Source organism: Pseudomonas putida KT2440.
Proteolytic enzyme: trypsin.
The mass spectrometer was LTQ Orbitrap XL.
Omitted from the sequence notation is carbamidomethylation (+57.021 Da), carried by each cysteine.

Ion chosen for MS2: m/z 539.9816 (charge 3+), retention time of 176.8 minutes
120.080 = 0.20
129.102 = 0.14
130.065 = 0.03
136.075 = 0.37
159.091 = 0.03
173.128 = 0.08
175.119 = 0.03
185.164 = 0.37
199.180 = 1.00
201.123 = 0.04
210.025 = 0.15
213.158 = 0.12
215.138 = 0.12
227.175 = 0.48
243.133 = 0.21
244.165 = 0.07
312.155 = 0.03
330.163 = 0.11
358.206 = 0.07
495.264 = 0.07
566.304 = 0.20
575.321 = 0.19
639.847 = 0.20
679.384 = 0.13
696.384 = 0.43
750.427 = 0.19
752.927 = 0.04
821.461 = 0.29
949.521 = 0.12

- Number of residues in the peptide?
  Peptide length = 15 residues.

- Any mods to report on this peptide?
  No, none.

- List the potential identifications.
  {"ILLESLQAALAHNPK": "99%"}

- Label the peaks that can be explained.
  y2 = 244.165 | y3 = 358.206 | y4 = 495.264 | y5 = 566.304 | y6 = 679.384 | y7 = 750.427 | y8 = 821.461 | y9 = 949.521 | y11^2+ = 575.321 | y12^2+ = 639.847 | y13^2+ = 696.384 | y14^2+ = 752.927 | b2 = 227.175 | y1-H2O = 129.102 | a2 = 199.180 | int SL-CO = 173.128 | int SL = 201.123 | int LE-CO = 215.138 | int LE = 243.133 | int LES-H2O = 312.155 | int LES = 330.163

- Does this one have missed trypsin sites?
  None.

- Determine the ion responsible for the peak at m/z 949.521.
  At m/z 949.521: y9, corresponding to the last 9 residues (QAALAHNPK), charge 1+.

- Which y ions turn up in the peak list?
  y2, y3, y4, y5, y6, y7, y8, y9, y11, y12, y13 and y14.

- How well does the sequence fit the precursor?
  Theoretical m/z 539.9823; mass error -1.2 ppm.